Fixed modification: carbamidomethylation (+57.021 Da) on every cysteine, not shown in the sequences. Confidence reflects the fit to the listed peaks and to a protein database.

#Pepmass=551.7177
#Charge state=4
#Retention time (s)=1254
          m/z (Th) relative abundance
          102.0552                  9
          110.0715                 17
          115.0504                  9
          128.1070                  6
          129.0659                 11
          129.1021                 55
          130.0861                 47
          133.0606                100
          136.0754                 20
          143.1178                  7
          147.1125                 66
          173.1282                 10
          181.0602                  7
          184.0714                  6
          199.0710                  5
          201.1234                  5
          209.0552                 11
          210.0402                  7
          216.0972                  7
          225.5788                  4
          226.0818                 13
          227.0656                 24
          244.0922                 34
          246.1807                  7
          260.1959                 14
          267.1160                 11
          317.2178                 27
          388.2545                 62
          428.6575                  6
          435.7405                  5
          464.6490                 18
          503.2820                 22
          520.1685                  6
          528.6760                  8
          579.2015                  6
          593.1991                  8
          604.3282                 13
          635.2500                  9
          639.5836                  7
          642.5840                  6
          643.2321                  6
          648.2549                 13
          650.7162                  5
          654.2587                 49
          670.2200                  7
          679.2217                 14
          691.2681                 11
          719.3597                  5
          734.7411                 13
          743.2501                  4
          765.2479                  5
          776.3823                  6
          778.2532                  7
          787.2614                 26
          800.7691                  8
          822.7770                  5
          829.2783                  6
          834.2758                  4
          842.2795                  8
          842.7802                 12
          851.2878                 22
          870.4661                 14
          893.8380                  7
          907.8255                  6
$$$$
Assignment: none found
Precursor neutral mass: 2202.842 Da

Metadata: The sample was prepared from Homo sapiens. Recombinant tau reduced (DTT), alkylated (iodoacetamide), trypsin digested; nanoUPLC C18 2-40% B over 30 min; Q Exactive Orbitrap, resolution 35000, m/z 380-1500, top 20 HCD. Digested with trypsin. Mass spectrometer used: Q Exactive.